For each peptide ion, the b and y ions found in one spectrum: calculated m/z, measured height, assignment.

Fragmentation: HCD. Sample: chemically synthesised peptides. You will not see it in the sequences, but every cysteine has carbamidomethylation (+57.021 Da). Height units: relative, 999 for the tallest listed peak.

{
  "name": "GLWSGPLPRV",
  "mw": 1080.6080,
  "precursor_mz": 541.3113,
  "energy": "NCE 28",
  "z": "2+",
  "m_z": [171.1128,274.1874,291.1921,319.7029,357.1921,371.2401,444.2242,456.2585,484.3242,501.2456,581.3770,638.3984,711.3824,725.4304,911.5098],
  "i": [80,20,20,20,140,240,90,170,20,50,569,799,20,999,260],
  "ann": ["b2","y2","y5++","y6++","b3","y3","b4","y8++","y4","b5","y5","y6","b7","y7","y8"]
}

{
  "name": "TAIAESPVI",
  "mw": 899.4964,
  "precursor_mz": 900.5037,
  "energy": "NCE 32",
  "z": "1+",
  "m_z": [132.1019,173.0921,231.1703,286.1761,328.2231,357.2133,415.2551,486.2558,573.2878,670.3406,728.4189,769.4091],
  "i": [10,390,180,609,999,340,460,120,120,60,20,30],
  "ann": ["y1","b2","y2","b3","y3","b4","y4","b5","b6","b7","y7","b8"]
}

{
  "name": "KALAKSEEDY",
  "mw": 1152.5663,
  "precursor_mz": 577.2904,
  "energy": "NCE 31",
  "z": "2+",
  "m_z": [182.0812,200.1394,297.1081,313.2234,384.2605,426.1507,429.2400,486.7535,512.3555,728.4301,770.3203,841.3574,857.4727,954.4415,972.4996,1025.4786],
  "i": [613,590,341,250,182,23,114,772,114,68,272,454,204,999,295,295],
  "ann": ["y1","b2","y2","b3","b4","y3","b8++","b9++","b5","b7","y6","y7","b8","y8","b9","y9"]
}

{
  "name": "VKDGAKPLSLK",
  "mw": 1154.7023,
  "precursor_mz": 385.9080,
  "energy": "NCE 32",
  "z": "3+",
  "m_z": [147.1128,228.1707,260.1969,279.1865,343.1976,347.2289,407.2633,460.3130,464.7767,471.2562,528.8242,557.3657,599.3511,685.4607,813.5193,928.5462],
  "i": [619,100,190,380,20,430,270,240,400,70,270,999,40,80,140,160],
  "ann": ["y1","b2","y2","y5++","b3","y3","y8++","y4","y9++","b5","y10++","y5","b6","y6","y8","y9"]
}

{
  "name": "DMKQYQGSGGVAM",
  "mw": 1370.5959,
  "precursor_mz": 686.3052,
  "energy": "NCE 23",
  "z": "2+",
  "m_z": [150.0583,221.0954,247.0747,320.1638,375.1697,377.1853,434.2068,498.2162,503.2282,521.2388,526.7269,563.2715,576.2611,578.2603,611.7797,666.2916,706.3188,794.3502,851.3716,869.3822,938.4036,995.4251,997.4407,1052.4465,1125.5358,1151.5150,1222.5521],
  "i": [360,999,50,40,60,20,90,10,110,50,270,50,370,330,509,190,160,300,60,80,100,50,50,280,70,529,140],
  "ann": ["y1","y2","b2","y3","b3","y4","y5","b9++","b4","y6","b10++","y11++","b11++","y7","b12++","b5","y8","b6","b7","y9","b8","b9","y10","b10","y11","b11","b12"]
}

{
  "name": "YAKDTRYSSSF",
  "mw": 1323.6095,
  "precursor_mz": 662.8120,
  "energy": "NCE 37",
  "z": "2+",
  "m_z": [166.0863,235.1077,253.1183,340.1503,363.2027,368.1928,478.2296,493.2405,536.7565,545.7618,581.2804,590.2457,735.3784,746.3468,847.3945,962.4214,985.4738,1072.5059,1090.5164,1159.5378,1161.5535],
  "i": [370,140,230,20,10,20,60,20,30,130,60,20,60,70,999,839,20,70,430,20,260],
  "ann": ["y1","b2","y2","y3","b3","b6++","b4","b8++","b9++","y9++","y10++","y5","b6","y6","y7","y8","b8","b9","y9","b10","y10"]
}

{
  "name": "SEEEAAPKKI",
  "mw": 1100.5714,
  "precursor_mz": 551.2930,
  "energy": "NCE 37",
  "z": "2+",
  "m_z": [132.1019,217.0819,260.1969,278.6945,314.2130,346.1245,388.2918,443.2556,475.1671,485.3446,507.7769,546.2042,556.3817,617.2413,627.4188,756.4614,885.5040,970.4840,1014.5466],
  "i": [60,999,450,10,20,250,120,30,70,889,10,40,250,10,290,220,340,20,10],
  "ann": ["y1","b2","y2","y5++","y6++","b3","y3","y8++","b4","y4","y9++","b5","y5","b6","y6","y7","y8","b9","y9"]
}

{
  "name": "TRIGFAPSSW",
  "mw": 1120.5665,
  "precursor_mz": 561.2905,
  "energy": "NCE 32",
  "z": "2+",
  "m_z": [205.0972,258.1561,292.1292,323.6872,371.2401,372.2136,379.1612,428.2616,476.2140,547.2511,575.3300,646.3671,743.4199,830.4519,917.4839],
  "i": [490,60,450,20,10,20,30,20,280,50,200,999,10,330,420],
  "ann": ["y1","b2","y2","b6++","b3","b7++","y3","b4","y4","y5","b5","b6","b7","b8","b9"]
}

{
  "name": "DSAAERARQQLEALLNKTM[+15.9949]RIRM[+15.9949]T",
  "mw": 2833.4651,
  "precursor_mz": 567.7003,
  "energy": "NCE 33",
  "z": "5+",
  "m_z": [120.0655,203.0663,371.8514,432.5689,452.5602,470.2636,470.7388,534.7863,557.2734,591.8077,613.8154,648.3497,678.3367,713.8553,740.4103,770.3973,804.9316,826.9394,883.9608],
  "i": [80,100,30,60,50,60,90,130,270,500,180,430,739,999,70,789,40,150,40],
  "ann": ["y1","b2","b10+++","y10+++","b12+++","y11+++","y7++","y8++","b10++","y9++","b11++","y10++","b12++","b13++","y12++","b14++","y13++","b15++","b16++"]
}